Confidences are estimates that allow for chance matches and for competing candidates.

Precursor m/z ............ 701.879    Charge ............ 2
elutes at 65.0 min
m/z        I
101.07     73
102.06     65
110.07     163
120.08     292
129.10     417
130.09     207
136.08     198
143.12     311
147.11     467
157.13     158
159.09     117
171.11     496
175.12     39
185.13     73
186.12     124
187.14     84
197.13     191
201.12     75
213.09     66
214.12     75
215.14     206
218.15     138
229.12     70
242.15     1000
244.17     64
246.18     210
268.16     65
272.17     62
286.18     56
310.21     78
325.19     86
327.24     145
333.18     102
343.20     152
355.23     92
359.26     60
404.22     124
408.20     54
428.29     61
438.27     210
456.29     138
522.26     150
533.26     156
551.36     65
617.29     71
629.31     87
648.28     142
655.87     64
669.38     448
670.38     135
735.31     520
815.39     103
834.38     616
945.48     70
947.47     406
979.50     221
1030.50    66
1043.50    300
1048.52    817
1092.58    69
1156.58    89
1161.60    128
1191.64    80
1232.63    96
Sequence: GLAITLVSDEADAK
Assignment confidence: 90%
Not ruled out: none
Theoretical neutral mass: 1401.7351 Da
Share of listed intensity explained: 67%
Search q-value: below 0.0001
Taxon: Nasonia vitripennis
Annotation: 102.06 Imm-E | 129.10 y1-18 | 130.09 y1-17 | 143.12 a2 | 147.11 y1 | 157.13 int. LA-28 | 171.11 b2 | 185.13 int. LA | 187.14 int. IT-28 | 197.13 int. IT-18 | 201.12 y2-17 | 215.14 int. IT | 218.15 y2 | 242.15 b3 | 268.16 int. AIT-18 | 286.18 int. AIT | 327.24 a4 | 333.18 y3 | 355.23 b4 | 404.22 y4 | 428.29 a5 | 438.27 b5-18 | 456.29 b5 | 533.26 y5 | 551.36 b6-18 | 648.28 y6 | 735.31 y7 | 834.38 y8 | 947.47 y9 | 1030.50 y10-18 | 1048.52 y10 | 1161.60 y11 | 1232.63 y12

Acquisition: The sample was sourced from Nasonia vitripennis. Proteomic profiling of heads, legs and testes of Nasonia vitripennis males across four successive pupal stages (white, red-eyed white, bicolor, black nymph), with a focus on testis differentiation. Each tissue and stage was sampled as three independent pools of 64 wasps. Proteins were cut into peptides with trypsin. Spectra from Q Exactive HF.